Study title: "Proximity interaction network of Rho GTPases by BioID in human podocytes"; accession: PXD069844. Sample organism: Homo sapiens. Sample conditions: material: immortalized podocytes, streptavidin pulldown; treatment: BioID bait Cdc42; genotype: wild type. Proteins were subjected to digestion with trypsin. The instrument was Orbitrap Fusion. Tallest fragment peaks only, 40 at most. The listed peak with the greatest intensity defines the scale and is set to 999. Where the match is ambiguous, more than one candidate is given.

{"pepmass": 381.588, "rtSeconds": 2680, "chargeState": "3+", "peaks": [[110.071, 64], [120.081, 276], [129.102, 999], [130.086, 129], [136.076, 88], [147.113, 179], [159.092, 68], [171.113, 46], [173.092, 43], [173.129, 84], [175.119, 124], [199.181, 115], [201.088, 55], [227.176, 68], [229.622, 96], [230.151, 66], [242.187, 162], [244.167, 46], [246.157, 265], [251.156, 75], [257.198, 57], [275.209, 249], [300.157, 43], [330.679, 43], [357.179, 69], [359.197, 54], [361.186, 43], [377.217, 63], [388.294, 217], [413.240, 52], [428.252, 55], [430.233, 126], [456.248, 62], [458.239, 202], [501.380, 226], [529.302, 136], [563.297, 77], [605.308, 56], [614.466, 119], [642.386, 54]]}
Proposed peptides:
1. TKEAVLLLKK, 99%
Modified residues: none | Formula: C53H99N13O14 | Intensity explained: 55% | Bond coverage: 8 of 9 | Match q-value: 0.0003 | Organism: Homo sapiens | Measured neutral mass: 1141.742 Da
Fragment annotation: 129.102 (y1-H2O); 130.086 (y1-NH3); 147.113 (y1); 230.151 (b2); 257.198 (y2-H2O); 275.209 (y2); 300.157 (int(EAV)); 359.197 (b3); 388.294 (y3); 413.240 (int(EAVL)); 428.252 (int(KEAV)); 430.233 (b4); 501.380 (y4); 529.302 (b5); 614.466 (y5); 642.386 (b6)